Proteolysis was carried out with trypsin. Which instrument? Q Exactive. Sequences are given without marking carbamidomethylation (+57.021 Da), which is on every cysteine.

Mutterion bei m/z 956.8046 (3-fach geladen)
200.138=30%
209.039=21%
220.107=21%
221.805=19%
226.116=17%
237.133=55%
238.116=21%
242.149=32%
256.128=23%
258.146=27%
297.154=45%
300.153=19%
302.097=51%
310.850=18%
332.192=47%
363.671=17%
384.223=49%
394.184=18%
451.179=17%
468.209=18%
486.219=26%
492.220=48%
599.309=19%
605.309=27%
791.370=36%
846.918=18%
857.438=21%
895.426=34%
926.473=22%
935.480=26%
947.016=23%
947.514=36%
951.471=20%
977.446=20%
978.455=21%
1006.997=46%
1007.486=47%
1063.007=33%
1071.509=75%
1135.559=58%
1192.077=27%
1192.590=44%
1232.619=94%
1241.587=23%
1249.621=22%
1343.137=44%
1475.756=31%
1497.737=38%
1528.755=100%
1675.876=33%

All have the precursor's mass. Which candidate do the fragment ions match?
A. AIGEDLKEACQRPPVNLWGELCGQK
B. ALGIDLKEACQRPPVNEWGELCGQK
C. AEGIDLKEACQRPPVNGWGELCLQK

A: AIGEDLKEACQRPPVNLWGELCGQK. The b and y ion matches total 13 for A, 6 for B and 7 for C.

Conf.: 99%
Ions assigned: 242.15 [b3], 258.15 [y2-NH3], 300.15 [internal IGE], 302.10 [internal GED], 332.19 [y3], 468.21 [b5-H2O], 486.22 [b5], 492.22 [y4], 599.31 [b6], 605.31 [y5], 791.37 [y7], 977.45 [y8], 978.46 [y8 M+1], 1007.00 [y17++], 1063.01 [y18-NH3++], 1071.51 [y18++], 1135.56 [y19++], 1249.62 [y21++], 1497.74 [y13]